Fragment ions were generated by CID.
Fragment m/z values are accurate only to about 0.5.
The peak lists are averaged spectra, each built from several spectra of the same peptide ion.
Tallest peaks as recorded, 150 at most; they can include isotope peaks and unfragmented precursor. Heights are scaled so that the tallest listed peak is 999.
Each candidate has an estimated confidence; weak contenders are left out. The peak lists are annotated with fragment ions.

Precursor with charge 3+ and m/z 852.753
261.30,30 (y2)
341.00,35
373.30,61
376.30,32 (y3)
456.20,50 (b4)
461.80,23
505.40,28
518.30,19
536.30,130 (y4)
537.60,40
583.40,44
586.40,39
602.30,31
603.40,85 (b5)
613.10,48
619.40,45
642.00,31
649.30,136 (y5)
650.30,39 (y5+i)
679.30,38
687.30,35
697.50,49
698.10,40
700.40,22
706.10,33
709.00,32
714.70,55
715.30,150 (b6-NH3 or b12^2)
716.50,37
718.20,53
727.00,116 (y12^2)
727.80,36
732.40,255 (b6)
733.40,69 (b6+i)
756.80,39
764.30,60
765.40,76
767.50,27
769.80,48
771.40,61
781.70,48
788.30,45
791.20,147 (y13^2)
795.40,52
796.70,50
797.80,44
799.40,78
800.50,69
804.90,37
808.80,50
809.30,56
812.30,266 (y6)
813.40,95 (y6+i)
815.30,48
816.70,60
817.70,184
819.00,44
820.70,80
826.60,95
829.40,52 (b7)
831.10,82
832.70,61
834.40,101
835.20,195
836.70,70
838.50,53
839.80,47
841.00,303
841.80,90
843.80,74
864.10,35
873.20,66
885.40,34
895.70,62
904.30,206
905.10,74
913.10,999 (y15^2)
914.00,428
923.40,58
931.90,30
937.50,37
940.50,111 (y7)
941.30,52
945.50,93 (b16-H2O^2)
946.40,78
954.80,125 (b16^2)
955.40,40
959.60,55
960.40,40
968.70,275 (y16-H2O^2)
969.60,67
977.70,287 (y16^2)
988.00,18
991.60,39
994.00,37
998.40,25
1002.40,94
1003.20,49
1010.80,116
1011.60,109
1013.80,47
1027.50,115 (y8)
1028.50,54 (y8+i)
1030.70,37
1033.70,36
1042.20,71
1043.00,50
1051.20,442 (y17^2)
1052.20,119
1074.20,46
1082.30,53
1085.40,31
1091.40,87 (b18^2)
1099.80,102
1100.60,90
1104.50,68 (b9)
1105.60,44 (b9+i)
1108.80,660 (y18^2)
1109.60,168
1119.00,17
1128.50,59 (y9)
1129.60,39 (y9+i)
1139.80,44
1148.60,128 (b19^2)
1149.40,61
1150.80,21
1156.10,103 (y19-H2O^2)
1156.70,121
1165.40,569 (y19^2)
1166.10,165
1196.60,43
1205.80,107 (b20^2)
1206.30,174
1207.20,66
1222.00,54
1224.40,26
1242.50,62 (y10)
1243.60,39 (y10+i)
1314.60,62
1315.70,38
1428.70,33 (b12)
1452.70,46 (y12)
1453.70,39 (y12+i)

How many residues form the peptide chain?
The peptide has 21 residues.

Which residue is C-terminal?
Lysine, symbol K.

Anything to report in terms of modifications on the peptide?
Yes. Modification(s): carbamidomethylation on C18.

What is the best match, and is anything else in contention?
LNIDFEPFKPINTSQYLC(cam)DNK (99%)

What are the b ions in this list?
b4, b5, b6, b7, b9, b12, b16, b18, b19 and b20.

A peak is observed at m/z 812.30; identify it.
That peak, m/z 812.30, is y6: the last 6 residues (YLCDNK), charge 1+.

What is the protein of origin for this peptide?
Eukaryotic peptide chain release factor subunit 1 (sup45, P79063), residues 107 to 127.

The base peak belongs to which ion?
m/z: 913.10 | Ion: y15^2 | Description: the last 15 residues (PFKPINTSQYLCDNK), charge 2+